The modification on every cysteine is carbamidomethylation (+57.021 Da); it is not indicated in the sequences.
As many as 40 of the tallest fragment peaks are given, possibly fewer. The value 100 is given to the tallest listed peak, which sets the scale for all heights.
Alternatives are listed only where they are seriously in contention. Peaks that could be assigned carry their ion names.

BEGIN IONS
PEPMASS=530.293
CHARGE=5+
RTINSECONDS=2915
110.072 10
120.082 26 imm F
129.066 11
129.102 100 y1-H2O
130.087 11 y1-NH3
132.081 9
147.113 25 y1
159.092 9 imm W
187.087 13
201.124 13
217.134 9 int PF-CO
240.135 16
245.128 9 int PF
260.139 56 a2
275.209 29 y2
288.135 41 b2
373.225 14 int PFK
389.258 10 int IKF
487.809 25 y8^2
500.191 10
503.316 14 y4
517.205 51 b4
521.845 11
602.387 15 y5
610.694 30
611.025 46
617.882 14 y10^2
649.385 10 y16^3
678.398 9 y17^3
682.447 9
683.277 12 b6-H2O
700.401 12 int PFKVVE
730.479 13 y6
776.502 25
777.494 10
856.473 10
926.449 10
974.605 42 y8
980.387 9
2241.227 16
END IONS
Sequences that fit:
#1 TWNDPSVQQDIKFLPFKVVEKK selected as M+1 [90%]
Modifications: none
Molecular formula: C124H192N30O34
Monoisotopic mass: 2645.4217 Da
Backbone bonds with an ion: 11 of 21
Source protein: Endoplasmic reticulum chaperone BiP (HSPA5, P11021)
Order not shown by the fragments: T1-W2, N3-D4, V7-K12, F13-L14, P15-F16, V19-E20

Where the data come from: The sample is from Homo sapiens. The proteins underwent trypsin digestion. Method used for fragmentation: HCD.